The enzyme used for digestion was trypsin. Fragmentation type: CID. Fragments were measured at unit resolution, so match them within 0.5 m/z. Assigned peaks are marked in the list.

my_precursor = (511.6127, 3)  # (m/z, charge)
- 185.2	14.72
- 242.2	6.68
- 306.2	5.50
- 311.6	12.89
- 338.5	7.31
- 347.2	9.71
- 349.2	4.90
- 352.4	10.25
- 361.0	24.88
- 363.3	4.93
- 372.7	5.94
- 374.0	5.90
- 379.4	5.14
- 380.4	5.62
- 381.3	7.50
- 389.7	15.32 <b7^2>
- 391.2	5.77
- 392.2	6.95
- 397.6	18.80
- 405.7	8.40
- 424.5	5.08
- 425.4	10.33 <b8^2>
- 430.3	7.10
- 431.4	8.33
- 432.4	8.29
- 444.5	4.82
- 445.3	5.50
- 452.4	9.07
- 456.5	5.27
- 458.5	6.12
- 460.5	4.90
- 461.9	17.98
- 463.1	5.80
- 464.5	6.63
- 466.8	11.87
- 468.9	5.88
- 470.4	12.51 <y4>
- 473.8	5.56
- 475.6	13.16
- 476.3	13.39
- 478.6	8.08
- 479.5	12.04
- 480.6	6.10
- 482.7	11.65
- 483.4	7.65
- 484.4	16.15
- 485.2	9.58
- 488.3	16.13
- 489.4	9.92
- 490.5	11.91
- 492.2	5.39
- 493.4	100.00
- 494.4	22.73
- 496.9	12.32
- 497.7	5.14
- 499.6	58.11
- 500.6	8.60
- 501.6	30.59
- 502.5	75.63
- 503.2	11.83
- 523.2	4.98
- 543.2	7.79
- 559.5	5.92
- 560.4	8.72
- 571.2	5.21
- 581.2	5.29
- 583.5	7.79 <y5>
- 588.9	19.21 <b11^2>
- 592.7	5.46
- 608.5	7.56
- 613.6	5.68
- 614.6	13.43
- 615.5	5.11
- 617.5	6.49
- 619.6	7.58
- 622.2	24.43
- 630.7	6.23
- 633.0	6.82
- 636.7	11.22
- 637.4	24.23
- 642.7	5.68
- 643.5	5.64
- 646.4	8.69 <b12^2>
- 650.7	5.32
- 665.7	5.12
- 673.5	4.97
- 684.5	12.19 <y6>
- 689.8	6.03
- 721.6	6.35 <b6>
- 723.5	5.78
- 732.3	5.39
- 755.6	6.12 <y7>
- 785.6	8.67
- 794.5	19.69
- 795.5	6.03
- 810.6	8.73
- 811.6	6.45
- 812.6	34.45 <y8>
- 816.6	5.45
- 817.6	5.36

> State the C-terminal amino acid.
K (lysine).

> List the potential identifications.
NK(+8.01)DQQVGATILDSK(+8.01), 99%

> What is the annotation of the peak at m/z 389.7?
That's b7^2 at m/z 389.7, in other words the first 7 residues (NKDQQVG), charge 2+.

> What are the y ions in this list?
y4, y5, y6, y7 and y8.

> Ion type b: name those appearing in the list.
b6, b7, b8, b11 and b12.